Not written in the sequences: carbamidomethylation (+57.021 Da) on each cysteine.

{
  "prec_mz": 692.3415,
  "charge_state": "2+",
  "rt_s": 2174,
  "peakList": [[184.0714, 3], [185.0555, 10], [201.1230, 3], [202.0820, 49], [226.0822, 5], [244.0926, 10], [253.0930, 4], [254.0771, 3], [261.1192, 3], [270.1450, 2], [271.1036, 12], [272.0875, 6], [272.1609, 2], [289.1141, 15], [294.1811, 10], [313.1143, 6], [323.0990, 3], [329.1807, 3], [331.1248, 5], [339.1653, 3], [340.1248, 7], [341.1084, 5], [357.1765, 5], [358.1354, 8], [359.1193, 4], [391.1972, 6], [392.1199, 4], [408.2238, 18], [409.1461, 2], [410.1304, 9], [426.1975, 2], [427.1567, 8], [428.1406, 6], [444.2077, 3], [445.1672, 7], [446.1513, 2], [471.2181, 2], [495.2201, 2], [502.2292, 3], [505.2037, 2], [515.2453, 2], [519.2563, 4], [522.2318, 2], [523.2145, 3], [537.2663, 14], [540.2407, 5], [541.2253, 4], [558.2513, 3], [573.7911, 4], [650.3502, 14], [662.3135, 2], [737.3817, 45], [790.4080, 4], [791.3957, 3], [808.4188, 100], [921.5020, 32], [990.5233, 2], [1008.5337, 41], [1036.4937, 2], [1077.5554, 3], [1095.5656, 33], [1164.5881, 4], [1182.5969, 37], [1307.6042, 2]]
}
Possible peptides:
#1 SNSSSIASLENFK | 99%
Modified residues: none
Backbone bonds with an ion: 10 of 12
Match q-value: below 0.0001
Taxon: Chaetomium thermophilum
Precursor neutral mass: 1382.668 Da
Fragment matches: 184.0714 is b2-H2O; 185.0555 is b2-NH3; 201.1230 is internal SI; 202.0820 is b2; 226.0822 is internal EN-H2O; 244.0926 is internal EN; 261.1192 is a3; 271.1036 is b3-H2O; 272.0875 is b3-NH3; 272.1609 is internal SIA; 289.1141 is b3; 294.1811 is y2; 339.1653 is internal LEN-H2O; 357.1765 is internal LEN; 358.1354 is b4-H2O; 359.1193 is b4-NH3; 391.1972 is y3-NH3; 408.2238 is y3; 444.2077 is internal SLEN; 445.1672 is b5-H2O; 446.1513 is b5-NH3; 519.2563 is y4-H2O; 537.2663 is y4; 558.2513 is b6-H2O; 650.3502 is y5; 737.3817 is y6; 790.4080 is y7-H2O; 791.3957 is y7-NH3; 808.4188 is y7; 921.5020 is y8; 990.5233 is y9-H2O; 1008.5337 is y9; 1077.5554 is y10-H2O; 1095.5656 is y10; 1164.5881 is y11-H2O; 1182.5969 is y11

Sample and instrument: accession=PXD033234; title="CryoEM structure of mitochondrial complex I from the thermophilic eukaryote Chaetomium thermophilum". Taxonomy: Thermochaetoides thermophila. Experimental condition: material: purified mitochondrial complex I. Protease for the digest: trypsin. The peptide ions were fragmented by HCD; the mass spectrometer was Orbitrap Fusion Lumos.